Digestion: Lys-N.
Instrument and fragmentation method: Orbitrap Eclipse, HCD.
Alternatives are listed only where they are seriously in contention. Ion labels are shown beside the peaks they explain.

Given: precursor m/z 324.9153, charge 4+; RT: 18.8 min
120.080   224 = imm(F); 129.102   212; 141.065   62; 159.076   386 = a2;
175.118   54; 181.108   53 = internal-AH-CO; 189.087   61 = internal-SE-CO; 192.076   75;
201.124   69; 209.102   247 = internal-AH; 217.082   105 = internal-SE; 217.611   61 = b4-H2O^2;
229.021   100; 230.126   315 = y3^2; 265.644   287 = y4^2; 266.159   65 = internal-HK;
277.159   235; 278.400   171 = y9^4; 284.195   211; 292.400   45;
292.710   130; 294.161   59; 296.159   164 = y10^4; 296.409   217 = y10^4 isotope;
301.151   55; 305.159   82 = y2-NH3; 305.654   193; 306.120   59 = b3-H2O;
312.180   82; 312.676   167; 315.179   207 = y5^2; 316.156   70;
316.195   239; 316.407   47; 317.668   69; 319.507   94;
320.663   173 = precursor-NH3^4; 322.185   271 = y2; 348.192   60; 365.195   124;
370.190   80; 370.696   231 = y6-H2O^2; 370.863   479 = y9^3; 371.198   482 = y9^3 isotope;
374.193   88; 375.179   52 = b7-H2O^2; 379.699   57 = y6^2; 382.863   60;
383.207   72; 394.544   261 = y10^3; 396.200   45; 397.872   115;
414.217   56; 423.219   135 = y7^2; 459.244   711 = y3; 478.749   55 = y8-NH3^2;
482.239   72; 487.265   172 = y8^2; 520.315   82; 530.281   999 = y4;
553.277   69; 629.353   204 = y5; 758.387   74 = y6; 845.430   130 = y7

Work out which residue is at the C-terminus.
F = phenylalanine.

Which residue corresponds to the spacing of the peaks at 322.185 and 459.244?
Taking the difference yields 137.059, in agreement with histidine (H), residue mass 137.059.

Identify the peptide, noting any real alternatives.
- DAHKSEVAHRF | 99%